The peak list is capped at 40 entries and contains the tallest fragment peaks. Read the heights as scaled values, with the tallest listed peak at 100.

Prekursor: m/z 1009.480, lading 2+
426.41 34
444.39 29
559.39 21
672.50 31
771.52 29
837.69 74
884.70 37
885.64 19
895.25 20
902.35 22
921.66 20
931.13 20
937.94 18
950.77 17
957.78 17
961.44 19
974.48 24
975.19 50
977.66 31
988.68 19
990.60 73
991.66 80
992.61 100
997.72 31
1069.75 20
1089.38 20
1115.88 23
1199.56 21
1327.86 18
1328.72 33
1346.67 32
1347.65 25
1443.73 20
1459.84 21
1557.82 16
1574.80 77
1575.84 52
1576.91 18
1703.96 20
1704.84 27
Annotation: 444.39 (y4); 559.39 (y5); 672.50 (y6); 771.52 (y7); 884.70 (y8); 1069.75 (y10); 1327.86 (y12); 837.69 (y16(2+)); 902.35 (y17(2+)); 1346.67 (b14); 1459.84 (b15); 1574.80 (b16); 1703.96 (b17); 1328.72 (b14-H2O); 1557.82 (b16-NH3); 885.64 (y8 13C); 1347.65 (b14 13C); 1575.84 (b16 13C)
Best candidate: GSAEGSSDEEGKLVIDEPAK [99%]
Formula: C83H136N22O36 | Protein match: Hepatoma-derived growth factor (Hdgf, P51859) | Organism: Mus musculus

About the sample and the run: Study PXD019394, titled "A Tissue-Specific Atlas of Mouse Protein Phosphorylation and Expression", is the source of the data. Sample species: Mus musculus. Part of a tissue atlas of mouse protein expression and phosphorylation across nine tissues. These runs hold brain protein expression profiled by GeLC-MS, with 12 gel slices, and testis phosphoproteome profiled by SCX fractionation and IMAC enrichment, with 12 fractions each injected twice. Tissue protein extracts separated by SDS-PAGE (65 µg), gel slices digested in-gel with trypsin; phosphopeptides enriched by SCX fractionation and IMAC; LC-MS/MS on LTQ-Velos-Orbitrap. Experimental condition: run type: fraction series; material: brain; extract: whole proteome, in-gel tryptic digest; fraction: 9. The enzyme used for digestion was trypsin. Fragmentation was carried out by CID. Expect fragment mass errors of up to 0.5 m/z.